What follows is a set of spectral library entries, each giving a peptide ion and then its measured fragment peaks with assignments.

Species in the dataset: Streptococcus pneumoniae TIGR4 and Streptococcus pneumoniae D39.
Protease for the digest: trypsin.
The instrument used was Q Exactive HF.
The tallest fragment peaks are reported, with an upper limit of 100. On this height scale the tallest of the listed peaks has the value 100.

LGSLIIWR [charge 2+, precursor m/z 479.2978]
76.609	6	?
86.097	100	L/I immonium
143.117	10	a2
171.112	23	b2
173.128	18	?
175.118	26	y1
199.178	9	?
221.518	13	?
240.131	19	b3-18
258.142	17	b3
344.172	16	y2-17
361.194	20	y2
371.221	9	?
462.939	8	?
474.287	41	y3
587.365	33	y4
844.505	12	y7
Confidence: 0.99

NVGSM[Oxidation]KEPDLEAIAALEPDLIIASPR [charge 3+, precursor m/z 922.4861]
213.090	8	?
214.119	10	b2
272.173	6	y2
324.106	4	?
326.171	9	internal PDL
359.201	7	y3
430.236	6	y4
455.218	7	?
526.263	5	?
543.315	9	y5
549.247	4	?
600.275	4	b11-17^2
608.787	13	b11^2
635.295	4	b12-18^2
635.793	5	b12-17^2
644.297	26	b12^2
656.408	6	y6
700.823	4	?
762.346	9	b7
769.497	22	y7
805.356	5	?
841.395	13	b8-18
847.385	5	?
856.391	6	?
964.455	7	?
981.572	100	y9
983.561	13	?
1003.435	6	?
1074.455	9	?
1075.499	7	?
1110.624	31	y10
1111.598	18	?
1223.706	23	y11
1287.625	7	?
1288.572	7	?
1294.735	16	y12
1295.746	16	y12 iso1
1365.772	11	y13
1366.791	13	?
Confidence: 0.99

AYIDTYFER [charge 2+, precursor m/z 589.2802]
86.097	50	L/I immonium
120.081	15	F immonium
129.103	11	?
136.076	96	Y immonium
161.865	14	?
175.118	28	y1
207.112	100	a2
223.020	12	?
235.108	38	b2
380.137	11	?
715.336	49	y5
716.349	18	?
830.360	44	y6
831.338	14	?
943.439	23	y7
Confidence: 0.99